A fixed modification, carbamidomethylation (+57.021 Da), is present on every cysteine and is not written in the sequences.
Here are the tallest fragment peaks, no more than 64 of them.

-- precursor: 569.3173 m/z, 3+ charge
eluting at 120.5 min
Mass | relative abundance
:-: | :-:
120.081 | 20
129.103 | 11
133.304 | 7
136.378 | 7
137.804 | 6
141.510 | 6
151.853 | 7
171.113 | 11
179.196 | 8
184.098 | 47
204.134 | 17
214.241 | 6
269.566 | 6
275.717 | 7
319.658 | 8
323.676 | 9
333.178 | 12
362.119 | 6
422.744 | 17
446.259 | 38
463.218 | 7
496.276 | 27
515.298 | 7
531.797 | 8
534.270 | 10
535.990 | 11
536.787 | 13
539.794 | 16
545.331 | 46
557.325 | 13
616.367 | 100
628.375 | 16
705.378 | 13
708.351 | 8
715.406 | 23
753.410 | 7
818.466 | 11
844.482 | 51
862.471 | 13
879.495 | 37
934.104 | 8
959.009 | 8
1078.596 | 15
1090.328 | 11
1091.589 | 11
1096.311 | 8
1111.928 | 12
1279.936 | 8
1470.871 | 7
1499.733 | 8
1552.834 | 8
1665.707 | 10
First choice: LKDTVASFK[Succinyl]AVLEGK
Probability correct: 0.99
Modifications: succinylation on K9; Formula: C77H128N18O25; Calculated monoisotopic mass: 1704.9298 Da; Bonds covered: 9 of 14; Protein match: ATP synthase subunit beta, mitochondrial (ATP2, P00830); Location: 467-481; Taxon: Saccharomyces cerevisiae; Order not fixed by the main ion series: L1-V5, G14-K15
What each peak is:
- Imm-F, 120.081
- y1-H2O+, 129.103
- VA internal, 171.113
- y2+, 204.134
- y3+, 333.178
- y7++, 422.744
- y4+, 446.259
- SFK[Succinyl] internal, 463.218
- y8++, 496.276
- b9-H2O++, 536.787
- y9++, 539.794
- y5+, 545.331
- b5+, 557.325
- y6+, 616.367
- b6+, 628.375
- b7+, 715.406
- y7+, 844.482
- b8+, 862.471
- y9+, 1078.596

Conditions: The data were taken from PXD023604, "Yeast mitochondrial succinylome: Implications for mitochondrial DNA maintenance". Organism(s): Saccharomyces cerevisiae. Digestion protease: trypsin. Spectra were acquired by HCD fragmentation; the instrument was LTQ Orbitrap Elite.